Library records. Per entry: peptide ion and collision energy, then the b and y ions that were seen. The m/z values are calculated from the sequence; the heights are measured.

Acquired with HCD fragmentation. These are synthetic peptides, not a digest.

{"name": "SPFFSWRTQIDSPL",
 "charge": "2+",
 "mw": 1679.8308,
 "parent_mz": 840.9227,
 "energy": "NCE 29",
 "MZ": [229.155,1452.691,1365.659,1202.616,332.160,316.187,185.092,1349.685,683.333,1250.632,1137.548,1115.584,1496.753,479.229,929.505,569.277,726.849,908.441,625.819,1009.489,566.261,775.375,431.214,797.407,544.298,132.102,672.356],
 "i": [999,365,342,216,175,162,158,157,110,108,104,87,75,67,58,52,46,42,25,25,24,16,16,16,11,10,6],
 "label": ["y2","b12","b11","y10","b3","y3","b2","y11","b11^2","b10","b9","y9","y12","b4","y8","b9^2","b12^2","b7","b10^2","b8","b5","b13^2","y4","y13^2","y5","y1","y6"]}

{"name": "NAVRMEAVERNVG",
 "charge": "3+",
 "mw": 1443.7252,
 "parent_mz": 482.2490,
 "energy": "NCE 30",
 "MZ": [630.330,574.294,665.848,673.363,580.796,744.400,772.377,186.087,445.252,635.820,337.185,578.798,701.340,175.108,873.442],
 "i": [999,599,399,240,220,156,150,130,128,113,77,71,65,44,42],
 "label": ["y11^2","y5","y12^2","y6","y10^2","y7","b7","b2","y4","b11^2","y6^2","b10^2","b6","y2","y8"]}

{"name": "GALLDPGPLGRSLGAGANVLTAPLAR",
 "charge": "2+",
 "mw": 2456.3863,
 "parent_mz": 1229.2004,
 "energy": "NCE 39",
 "MZ": [994.574,175.119,456.293,1210.690,242.150,1410.806,527.330,624.335,1082.632,1323.774,628.378,741.462,1247.711,246.156,1153.669,917.536,954.573,1025.610,946.047,840.530,355.234,1375.769,812.468,1834.066],
 "i": [999,173,104,74,69,63,51,49,41,39,33,28,24,19,19,19,16,15,14,14,14,8,8,8],
 "label": ["y21^2","y1","y4","y13","b3","y15","y5","b7","y11","y14","y6","y7","b13","y2","y12","y19^2","y9","y10","y20^2","y8","b4","b15","y17^2","y19"]}

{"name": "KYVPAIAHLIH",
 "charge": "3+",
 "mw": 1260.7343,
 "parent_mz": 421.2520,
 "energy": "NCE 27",
 "MZ": [436.261,156.077,559.324,590.341,871.515,519.304,260.156,295.674,485.795,703.425,382.245,269.161,672.408,391.234,774.462,440.756,743.445,352.216,497.298,567.327,387.735,292.166,488.287,553.840,880.504,244.647,336.708],
 "i": [999,326,299,268,222,209,164,149,143,132,116,107,105,89,87,69,62,51,49,42,34,30,22,15,14,11,5],
 "label": ["y8^2","y1","b5","y5","y8","y4","y4^2","y5^2","y9^2","y6","y3","y2","b6","b3","y7","b8^2","b7","y6^2","b9^2","y10^2","y7^2","b2","b4","b10^2","b8","b4^2","b6^2"]}